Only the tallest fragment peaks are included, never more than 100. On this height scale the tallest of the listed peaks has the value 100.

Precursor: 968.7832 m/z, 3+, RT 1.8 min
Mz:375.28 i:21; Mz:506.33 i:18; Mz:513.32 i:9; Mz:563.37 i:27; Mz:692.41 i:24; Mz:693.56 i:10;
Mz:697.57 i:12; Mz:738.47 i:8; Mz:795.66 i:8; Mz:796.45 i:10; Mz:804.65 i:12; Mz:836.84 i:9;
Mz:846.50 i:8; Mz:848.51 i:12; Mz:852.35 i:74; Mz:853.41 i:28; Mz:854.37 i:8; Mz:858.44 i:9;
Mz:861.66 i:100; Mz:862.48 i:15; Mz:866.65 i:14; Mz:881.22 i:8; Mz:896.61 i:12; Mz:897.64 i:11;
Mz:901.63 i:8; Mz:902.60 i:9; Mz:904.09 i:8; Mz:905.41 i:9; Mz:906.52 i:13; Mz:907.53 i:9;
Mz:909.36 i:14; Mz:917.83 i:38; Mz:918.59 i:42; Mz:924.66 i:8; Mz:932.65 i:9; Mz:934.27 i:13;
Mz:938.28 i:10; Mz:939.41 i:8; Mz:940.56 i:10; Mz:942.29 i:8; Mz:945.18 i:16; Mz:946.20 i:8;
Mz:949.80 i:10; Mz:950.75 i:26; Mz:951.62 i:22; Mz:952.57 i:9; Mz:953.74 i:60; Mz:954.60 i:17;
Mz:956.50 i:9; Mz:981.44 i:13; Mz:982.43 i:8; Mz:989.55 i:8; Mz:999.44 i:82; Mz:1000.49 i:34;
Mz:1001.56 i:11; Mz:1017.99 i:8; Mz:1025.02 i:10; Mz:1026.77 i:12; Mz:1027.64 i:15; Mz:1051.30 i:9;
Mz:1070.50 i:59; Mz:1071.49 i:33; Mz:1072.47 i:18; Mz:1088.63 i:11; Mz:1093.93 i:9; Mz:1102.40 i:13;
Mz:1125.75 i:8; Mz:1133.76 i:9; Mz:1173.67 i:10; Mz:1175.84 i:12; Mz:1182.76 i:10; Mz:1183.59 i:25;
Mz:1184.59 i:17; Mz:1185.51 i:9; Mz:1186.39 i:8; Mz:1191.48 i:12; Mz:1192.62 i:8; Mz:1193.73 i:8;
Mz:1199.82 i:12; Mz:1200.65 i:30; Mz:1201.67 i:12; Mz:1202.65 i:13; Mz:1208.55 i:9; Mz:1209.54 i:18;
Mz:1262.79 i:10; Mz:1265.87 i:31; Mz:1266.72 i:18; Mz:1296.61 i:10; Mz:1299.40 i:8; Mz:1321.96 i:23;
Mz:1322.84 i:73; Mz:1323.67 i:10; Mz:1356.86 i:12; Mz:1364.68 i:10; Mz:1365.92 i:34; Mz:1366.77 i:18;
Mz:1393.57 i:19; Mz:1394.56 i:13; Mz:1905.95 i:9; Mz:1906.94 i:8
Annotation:
y3	375.28
y4	506.33
y5	563.37
y6	692.41
y6 iso1	693.56
b13(2+)	697.57
b7	738.47
y15(2+)	848.51
y7	852.35
b16(2+)	861.66
b17(2+)	917.83
b18(2+)	953.74
y8-H2O	981.44
y8	999.44
y8 iso1	1000.49
y18(2+)	1026.77
y9	1070.50
y9 iso1	1071.49
y20-H2O(2+)	1125.75
y10	1183.59
y10 iso1	1184.59
b11-H2O	1191.48
b11-H2O iso1	1192.62
b11	1209.54
b23(2+)	1265.87
y11	1296.61
b25-H2O(2+)	1356.86
b25(2+)	1365.92
b13	1393.57
b13 iso1	1394.56
b18	1905.95
b18 iso1	1906.94
Peptide matches:
#1 EGEGYTTDENLLASQLLAFC[Carbamidomethyl]EGMLSR (very strong)
PTMs: carbamidomethylation on C20 | Error: -1.4 ppm | Bond coverage: 14 of 25 | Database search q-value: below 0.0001 | Residues the ladder does not order: E1-T7, E9-L11, L12-A13, S14-Q15, L24-S25

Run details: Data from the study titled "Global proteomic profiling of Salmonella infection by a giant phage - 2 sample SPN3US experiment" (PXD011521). Digestion of the proteins employed trypsin. Instrument = LTQ Orbitrap Velos. Fragment masses are of low resolution, good to about 0.5 m/z.